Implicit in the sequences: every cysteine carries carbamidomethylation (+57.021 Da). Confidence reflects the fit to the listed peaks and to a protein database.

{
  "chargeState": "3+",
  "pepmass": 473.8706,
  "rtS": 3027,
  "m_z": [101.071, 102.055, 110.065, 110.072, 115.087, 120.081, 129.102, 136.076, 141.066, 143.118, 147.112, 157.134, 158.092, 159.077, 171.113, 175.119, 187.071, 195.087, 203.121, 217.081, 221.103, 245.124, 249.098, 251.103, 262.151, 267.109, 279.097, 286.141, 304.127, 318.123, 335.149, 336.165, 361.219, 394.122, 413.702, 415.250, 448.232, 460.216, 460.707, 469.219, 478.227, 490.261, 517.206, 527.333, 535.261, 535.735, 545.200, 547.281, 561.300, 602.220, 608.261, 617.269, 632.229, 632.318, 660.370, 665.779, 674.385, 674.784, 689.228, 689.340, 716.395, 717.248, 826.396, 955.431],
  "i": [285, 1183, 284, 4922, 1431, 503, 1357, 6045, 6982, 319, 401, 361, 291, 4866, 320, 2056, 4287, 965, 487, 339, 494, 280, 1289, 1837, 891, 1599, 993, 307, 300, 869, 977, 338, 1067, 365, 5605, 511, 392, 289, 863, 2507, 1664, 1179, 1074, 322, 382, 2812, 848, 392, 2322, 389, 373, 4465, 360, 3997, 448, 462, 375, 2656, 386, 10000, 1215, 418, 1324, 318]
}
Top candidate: ADYDEHGPSICR
Confidence: 99%
Close rivals: none found
Elemental formula: C58H86N18O22S
Precursor error: +1.1 ppm
Cleavages seen: 11 of 11
Protein match: Actin-related protein 3 (NEMVEDRAFT_v1g165941, A7S3B3)
Residues: 398-409
Species: Nematostella vectensis
Observed mass: 1418.590 Da
Residues the ladder does not order: none
Matched peaks: y6 = 689.34 | Y immonium = 136.08 | y7²⁺ = 413.70 | H immonium = 110.07 | a2 = 159.08 | y10²⁺ = 617.27 | b2 = 187.07 | y5 = 632.32 | y9²⁺ = 535.74 | y11²⁺ = 674.78 | y8-H2O²⁺ = 469.22 | y1 = 175.12 | int DY-CO = 251.10 | y8²⁺ = 478.23 | int EH = 267.11 | y7 = 826.40 | int EH-H2O = 249.10 | E immonium = 102.06 | int DY = 279.10 | y2 = 335.15 | int HG = 195.09 | y2-NH3 = 318.12 | int YDEH = 545.20 | y11-H2O²⁺ = 665.78 | y3 = 448.23 | y4 = 535.26 | y10-H2O²⁺ = 608.26 | int DYD = 394.12 | y6-H2O²⁺ = 336.17 | y8 = 955.43 | y1-NH3 = 158.09

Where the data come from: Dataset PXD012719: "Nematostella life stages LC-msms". Taxonomy: Nematostella vectensis. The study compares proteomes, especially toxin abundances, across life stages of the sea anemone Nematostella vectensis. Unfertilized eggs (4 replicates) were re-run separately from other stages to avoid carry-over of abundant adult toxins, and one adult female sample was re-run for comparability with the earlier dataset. The proteins had been digested by trypsin. Instrument = Q Exactive; fragmentation = HCD.